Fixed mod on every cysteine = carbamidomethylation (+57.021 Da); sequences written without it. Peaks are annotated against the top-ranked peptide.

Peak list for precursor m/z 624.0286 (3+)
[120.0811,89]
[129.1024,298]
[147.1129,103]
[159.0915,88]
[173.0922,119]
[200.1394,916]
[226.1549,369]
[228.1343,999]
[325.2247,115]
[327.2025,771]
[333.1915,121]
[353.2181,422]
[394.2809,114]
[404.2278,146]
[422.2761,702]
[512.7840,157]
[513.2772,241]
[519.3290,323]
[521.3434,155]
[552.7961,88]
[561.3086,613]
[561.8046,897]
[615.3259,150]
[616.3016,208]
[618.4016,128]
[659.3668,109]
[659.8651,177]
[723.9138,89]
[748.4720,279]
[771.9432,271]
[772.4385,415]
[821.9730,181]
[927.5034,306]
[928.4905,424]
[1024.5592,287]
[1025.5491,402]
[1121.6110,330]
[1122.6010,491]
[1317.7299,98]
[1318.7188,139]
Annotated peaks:
147.1129  y1
333.1915  y2
404.2278  y3
616.3016  y5
928.4905  y8
1025.5491  y9
513.2772  y9^2+
1122.6010  y10
561.8046  y10^2+
1318.7188  y12
659.8651  y12^2+
723.9138  y13^2+
772.4385  y14^2+
821.9730  y15^2+
228.1343  b2
327.2025  b3
748.4720  b7
129.1024  y1-H2O
552.7961  y10-H2O^2+
200.1394  a2
226.1549  internal-PK
325.2247  internal-VPK
422.2761  internal-VPKP
519.3290  internal-PKPVP
159.0915  W immonium
Assignment: NLVPKPVPPPSKPN[+0.9840]AWK - strong, 90%
Molecular formula: C89H140N22O22
Precursor error: +6.8 ppm
Explained intensity: 73%
Observed mass: 1869.064 Da
Residues whose order the peaks leave open: N1-L2, P6-V7, P10-K12, P13-N14

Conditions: Source organism: Homo sapiens. Protease used: trypsin. Note that fragmentation was by HCD.